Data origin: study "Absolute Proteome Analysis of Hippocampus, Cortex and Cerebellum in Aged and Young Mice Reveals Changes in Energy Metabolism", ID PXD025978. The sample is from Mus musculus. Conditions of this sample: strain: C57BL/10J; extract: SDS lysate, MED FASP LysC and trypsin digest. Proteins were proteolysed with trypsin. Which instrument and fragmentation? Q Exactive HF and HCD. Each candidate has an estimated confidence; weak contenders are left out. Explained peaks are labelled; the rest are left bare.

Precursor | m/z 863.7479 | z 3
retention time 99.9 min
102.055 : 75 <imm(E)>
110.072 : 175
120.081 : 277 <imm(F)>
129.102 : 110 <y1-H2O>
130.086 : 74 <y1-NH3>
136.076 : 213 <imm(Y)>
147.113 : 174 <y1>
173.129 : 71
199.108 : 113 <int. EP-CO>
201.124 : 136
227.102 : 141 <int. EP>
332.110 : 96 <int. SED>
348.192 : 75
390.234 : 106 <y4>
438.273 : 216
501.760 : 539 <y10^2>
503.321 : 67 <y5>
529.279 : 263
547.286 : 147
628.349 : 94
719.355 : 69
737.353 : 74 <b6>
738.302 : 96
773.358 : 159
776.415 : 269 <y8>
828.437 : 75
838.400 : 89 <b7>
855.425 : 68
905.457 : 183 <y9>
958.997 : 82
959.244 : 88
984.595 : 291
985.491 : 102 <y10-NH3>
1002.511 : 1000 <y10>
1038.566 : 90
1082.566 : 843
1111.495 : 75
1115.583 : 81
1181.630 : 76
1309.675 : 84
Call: FSEPLYTFSASEDLPEGSEIGSVK
ID confidence: 90%
Elemental formula: C116H173N25O42; Monoisotopic mass: 2588.2170 Da; Bonds covered: 8 of 23; Source protein: Protocadherin Fat 2 (Fat2, Q5F226); Organism: Mus musculus; Measured neutral mass: 2588.222 Da; Residues the ladder does not order: F1-Y6, F8-L14, G17-E19, G21-V23